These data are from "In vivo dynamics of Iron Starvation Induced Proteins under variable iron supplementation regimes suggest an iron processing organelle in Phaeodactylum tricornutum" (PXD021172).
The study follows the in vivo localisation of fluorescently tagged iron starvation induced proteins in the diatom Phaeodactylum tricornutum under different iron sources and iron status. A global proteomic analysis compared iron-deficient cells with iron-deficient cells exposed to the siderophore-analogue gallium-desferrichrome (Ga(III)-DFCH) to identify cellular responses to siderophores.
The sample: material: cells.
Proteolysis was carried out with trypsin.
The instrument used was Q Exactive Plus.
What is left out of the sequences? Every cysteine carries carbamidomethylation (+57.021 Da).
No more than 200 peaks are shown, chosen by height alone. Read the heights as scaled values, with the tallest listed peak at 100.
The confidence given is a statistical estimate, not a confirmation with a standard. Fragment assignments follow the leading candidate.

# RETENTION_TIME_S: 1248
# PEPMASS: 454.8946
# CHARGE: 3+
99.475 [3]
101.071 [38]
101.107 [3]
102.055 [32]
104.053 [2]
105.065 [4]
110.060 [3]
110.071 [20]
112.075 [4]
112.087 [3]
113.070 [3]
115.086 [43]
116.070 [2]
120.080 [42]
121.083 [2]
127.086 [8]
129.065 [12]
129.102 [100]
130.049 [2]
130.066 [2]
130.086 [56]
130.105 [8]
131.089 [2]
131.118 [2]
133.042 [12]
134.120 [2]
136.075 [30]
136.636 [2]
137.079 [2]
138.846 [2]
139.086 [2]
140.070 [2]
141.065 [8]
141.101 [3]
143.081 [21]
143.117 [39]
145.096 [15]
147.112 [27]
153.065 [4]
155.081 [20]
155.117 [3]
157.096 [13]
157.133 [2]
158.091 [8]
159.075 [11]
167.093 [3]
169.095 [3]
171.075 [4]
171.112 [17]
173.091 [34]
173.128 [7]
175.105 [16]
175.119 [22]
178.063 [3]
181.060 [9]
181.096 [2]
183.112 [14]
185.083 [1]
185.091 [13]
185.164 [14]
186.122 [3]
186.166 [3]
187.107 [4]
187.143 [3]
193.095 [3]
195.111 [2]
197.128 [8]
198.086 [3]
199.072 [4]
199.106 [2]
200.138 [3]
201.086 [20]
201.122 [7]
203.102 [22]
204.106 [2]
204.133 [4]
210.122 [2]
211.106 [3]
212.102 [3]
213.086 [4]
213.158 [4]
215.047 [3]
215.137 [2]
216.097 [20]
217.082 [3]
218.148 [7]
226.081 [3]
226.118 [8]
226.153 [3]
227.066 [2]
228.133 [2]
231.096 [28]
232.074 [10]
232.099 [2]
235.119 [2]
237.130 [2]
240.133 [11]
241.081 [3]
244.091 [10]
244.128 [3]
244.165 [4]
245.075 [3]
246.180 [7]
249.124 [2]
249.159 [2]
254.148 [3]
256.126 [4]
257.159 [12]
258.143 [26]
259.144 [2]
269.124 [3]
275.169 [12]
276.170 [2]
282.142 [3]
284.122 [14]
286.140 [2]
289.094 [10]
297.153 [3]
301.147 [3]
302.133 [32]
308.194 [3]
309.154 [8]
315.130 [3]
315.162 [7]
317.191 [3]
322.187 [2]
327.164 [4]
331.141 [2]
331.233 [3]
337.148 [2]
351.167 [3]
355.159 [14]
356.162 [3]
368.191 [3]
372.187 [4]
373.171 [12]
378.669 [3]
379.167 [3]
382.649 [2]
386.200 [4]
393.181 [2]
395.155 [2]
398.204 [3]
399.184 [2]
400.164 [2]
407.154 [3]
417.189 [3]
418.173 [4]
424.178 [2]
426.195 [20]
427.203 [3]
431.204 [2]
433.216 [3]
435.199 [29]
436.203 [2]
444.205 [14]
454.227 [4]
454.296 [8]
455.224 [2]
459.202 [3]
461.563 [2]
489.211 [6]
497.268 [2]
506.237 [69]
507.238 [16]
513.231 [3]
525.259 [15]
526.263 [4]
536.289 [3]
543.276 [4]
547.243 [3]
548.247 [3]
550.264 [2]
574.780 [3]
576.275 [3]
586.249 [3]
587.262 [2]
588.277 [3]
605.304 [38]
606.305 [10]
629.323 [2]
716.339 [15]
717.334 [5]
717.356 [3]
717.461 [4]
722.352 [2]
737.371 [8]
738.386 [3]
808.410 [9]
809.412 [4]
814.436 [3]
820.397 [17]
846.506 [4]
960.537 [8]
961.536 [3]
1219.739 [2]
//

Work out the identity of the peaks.
m/z 147.112: y1
m/z 275.169: y2
m/z 435.199: y3
m/z 506.237: y4
m/z 605.304: y5
m/z 820.397: y7
m/z 143.081: b2
m/z 244.128: b3
m/z 373.171: b4
m/z 444.205: b5
m/z 543.276: b6
m/z 129.102: y1-H2O
m/z 130.086: y1-NH3
m/z 257.159: y2-H2O
m/z 258.143: y2-NH3
m/z 417.189: y3-H2O
m/z 418.173: y3-NH3
m/z 489.211: y4-NH3
m/z 588.277: y5-NH3
m/z 716.339: y6-NH3
m/z 226.118: b3-H2O
m/z 355.159: b4-H2O
m/z 426.195: b5-H2O
m/z 525.259: b6-H2O
m/z 115.086: a2
m/z 284.122: int ATE-H2O
m/z 297.153: int VSQ-H2O
m/z 302.133: int ATE
m/z 315.162: int VSQ
m/z 331.141: int VAC
m/z 386.200: int AVSQ
m/z 459.202: int QVAC
m/z 101.071: Q immonium
m/z 101.107: K immonium
m/z 102.055: E immonium
m/z 133.042: C(cam) immonium
m/z 131.089: y1-NH3 isotope
m/z 259.144: y2-NH3 isotope
m/z 276.170: y2 isotope
m/z 356.162: b4-H2O isotope
m/z 436.203: y3 isotope
m/z 507.238: y4 isotope
m/z 526.263: b6-H2O isotope
m/z 606.305: y5 isotope

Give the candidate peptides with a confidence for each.
1. AATEAVSQVACQK	0.99

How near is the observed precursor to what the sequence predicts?
The theoretical m/z is 454.8942, which gives an error of +0.8 ppm.

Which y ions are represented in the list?
y1, y2, y3, y4, y5 and y7.

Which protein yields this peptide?
Uncharacterized protein (PHATRDRAFT_bd1209, B7S3R8), residues 107 to 119.